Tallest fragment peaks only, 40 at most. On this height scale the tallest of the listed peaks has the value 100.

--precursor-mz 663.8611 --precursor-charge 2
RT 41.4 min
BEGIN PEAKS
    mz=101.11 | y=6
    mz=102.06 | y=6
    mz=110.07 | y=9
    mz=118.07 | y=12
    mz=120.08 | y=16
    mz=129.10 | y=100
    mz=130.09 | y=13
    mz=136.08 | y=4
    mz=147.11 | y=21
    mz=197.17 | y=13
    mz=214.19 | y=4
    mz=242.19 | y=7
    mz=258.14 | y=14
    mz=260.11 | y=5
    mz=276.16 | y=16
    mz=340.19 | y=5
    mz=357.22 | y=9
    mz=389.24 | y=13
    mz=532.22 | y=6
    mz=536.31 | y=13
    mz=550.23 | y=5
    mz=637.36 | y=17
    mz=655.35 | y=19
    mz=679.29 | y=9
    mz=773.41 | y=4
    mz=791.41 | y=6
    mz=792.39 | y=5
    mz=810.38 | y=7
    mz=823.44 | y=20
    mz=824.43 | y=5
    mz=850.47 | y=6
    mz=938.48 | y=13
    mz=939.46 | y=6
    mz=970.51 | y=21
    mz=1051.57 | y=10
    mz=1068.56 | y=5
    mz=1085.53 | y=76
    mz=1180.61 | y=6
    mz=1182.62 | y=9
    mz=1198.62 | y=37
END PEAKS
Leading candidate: KIDFWTFLEK
Probability correct: 99%
Close rivals: none
Mods: none; Formula: C66H95N13O16; Calculated monoisotopic mass: 1325.7020 Da; Matched intensity: 82%; Bonds covered: 9 of 9
Assigned peaks: a(1) 101.11, immonium E 102.06, immonium F 120.08, y(1)-18 129.10, y(1)-17 130.09, y(1) 147.11, a(2) 214.19, b(2) 242.19, y(2)-18 258.14, y(2) 276.16, b(3)-17 340.19, b(3) 357.22, y(3) 389.24, y(4) 536.31, int DFWT 550.23, y(5) 637.36, precursor-17(2+) 655.35, b(6)-18 773.41, b(6) 791.41, y(6) 823.44, b(7) 938.48, y(7) 970.51, b(8) 1051.57, y(8) 1085.53, b(9) 1180.61, y(9) 1198.62

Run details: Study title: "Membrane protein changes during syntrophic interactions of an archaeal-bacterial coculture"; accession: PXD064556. The study's record names Nitratidesulfovibrio vulgaris str. Hildenborough and Methanococcus maripaludis S2. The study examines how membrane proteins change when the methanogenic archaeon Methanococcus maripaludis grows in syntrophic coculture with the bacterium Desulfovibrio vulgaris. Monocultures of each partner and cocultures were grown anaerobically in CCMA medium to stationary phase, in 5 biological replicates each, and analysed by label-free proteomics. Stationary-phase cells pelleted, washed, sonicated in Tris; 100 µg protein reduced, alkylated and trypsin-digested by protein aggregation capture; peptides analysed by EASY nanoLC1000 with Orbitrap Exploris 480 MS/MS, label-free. Sample conditions: treatment: monoculture; material: whole cells; medium: CCMA medium, anaerobic, 37 °C; time: stationary phase. Proteolysis: trypsin. The instrument was Orbitrap Exploris 480, and the fragmentation method was HCD.